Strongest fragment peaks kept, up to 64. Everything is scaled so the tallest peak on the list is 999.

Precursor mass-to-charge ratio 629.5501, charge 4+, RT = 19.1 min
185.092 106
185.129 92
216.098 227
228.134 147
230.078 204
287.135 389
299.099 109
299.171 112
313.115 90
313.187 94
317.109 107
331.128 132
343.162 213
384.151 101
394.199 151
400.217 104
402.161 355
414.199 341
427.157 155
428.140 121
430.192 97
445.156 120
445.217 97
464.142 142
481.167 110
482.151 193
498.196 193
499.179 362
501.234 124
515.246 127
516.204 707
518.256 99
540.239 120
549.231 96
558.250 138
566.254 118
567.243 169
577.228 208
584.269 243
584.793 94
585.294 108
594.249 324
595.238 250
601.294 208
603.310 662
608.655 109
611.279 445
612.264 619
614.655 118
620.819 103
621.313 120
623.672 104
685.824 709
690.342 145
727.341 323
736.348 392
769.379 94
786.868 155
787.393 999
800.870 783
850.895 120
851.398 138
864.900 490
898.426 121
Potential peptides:
1. RSSNPPARSQSSDTEQPSPTSGGGK	fairly confident, 90%
PTMs: none; Elemental formula: C99H163N35O42; Precursor error: +0.7 ppm; Matched intensity: 38%; Backbone bonds with an ion: 8 of 24; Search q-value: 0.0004; Organism: Mus musculus; Neutral mass: 2514.171 Da
Annotation:
603.310: y(7)
690.342: y(8)
787.393: y(9)
394.199: y(9)^2+
445.217: b(4)
584.793: b(11)^2+
685.824: b(13)^2+
736.348: b(14)^2+
800.870: b(15)^2+
864.900: b(16)^2+
585.294: y(7)-18
769.379: y(9)-18
898.426: y(10)-17
621.313: b(6)-18
727.341: b(14)-18^2+
343.162: internal-PTSG

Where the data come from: Organism: Mus musculus. Sample conditions: strain: NRAS-mutated mouse melanoma cells; material: cultured melanoma cells; medium: HAM F-12 with 10% fetal bovine serum; extract: anti-ARAF immunoprecipitation, on-bead tryptic digest. Proteins were digested with trypsin. Precursors were fragmented using HCD; instrument: Q Exactive HF-X.